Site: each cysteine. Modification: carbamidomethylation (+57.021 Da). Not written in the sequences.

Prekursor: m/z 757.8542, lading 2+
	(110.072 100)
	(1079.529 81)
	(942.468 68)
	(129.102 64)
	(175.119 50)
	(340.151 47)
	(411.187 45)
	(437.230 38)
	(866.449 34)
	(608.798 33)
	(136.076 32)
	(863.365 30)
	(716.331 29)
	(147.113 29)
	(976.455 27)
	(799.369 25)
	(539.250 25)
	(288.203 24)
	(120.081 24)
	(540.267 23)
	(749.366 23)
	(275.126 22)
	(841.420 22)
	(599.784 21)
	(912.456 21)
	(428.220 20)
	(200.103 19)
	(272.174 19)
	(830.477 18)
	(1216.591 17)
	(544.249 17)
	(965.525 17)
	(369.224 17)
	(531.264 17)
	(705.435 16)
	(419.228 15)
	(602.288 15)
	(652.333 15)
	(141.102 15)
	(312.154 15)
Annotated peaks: 110.072 is immonium H, 129.102 is y(1)-H2O, 147.113 is y(1), 312.154 is a(3), 340.151 is b(3), 411.187 is b(4), 428.220 is y(4), 539.250 is b(5), 544.249 is y(10)-NH3^2, 602.288 is y(6), 652.333 is b(6), 716.331 is y(7), 799.369 is b(7), 863.365 is y(8), 912.456 is y(9)-CH4SO, 976.455 is y(9)
Proposed peptide: [Gln->pyro-Glu]-QDLAQLM[Oxidation]NSSGSHK
Match confidence: confident
Next best: none
Modifications: cyclisation to pyroglutamate on the N-terminus and oxidation on M7
Elemental formula: C61H99N19O24S
Precursor mass error: +7.1 ppm
Explained intensity: 44%
Source protein: COP9 signalosome complex subunit 4 (COPS4, Q9BT78)
Protein positions: 7-20
Neutral mass: 1513.694 Da
Order not shown by the fragments: Q1-L3, G11-H13

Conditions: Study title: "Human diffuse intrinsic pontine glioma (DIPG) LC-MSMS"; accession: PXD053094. Biological source: Homo sapiens. Sample details: material: anti-Flag immunoprecipitate from whole-cell lysate; extract: Flag affinity pull-down, SDS-PAGE gel bands. Proteins were digested with trypsin. Setup: Q Exactive HF, HCD.